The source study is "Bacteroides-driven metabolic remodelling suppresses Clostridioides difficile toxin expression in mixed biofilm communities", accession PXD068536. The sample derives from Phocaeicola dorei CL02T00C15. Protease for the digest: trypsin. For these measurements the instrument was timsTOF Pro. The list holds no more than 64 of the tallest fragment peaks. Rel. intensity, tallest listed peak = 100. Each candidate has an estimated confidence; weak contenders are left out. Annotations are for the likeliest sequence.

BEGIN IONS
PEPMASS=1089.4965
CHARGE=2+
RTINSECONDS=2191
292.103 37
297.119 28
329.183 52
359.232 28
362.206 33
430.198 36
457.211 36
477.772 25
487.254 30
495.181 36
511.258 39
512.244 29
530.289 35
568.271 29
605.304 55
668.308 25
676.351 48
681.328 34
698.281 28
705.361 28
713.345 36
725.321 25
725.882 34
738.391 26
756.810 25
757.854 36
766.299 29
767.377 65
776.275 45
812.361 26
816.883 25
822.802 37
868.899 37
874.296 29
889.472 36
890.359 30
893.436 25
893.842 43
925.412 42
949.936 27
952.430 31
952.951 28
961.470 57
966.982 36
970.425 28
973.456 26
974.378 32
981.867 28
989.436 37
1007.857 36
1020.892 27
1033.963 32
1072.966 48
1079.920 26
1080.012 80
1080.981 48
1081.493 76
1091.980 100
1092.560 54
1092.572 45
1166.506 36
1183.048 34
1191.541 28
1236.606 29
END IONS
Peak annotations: 362.206 [y3+ +SQK], 605.304 [y5+ +GW], 676.351 [y6+ +A], 776.275 [b7+], 970.425 [b9-H2O+], 1080.981 [p-NH3++]
Matches:
  DMAENNTLVQTGNNAGWSQK, probability 60%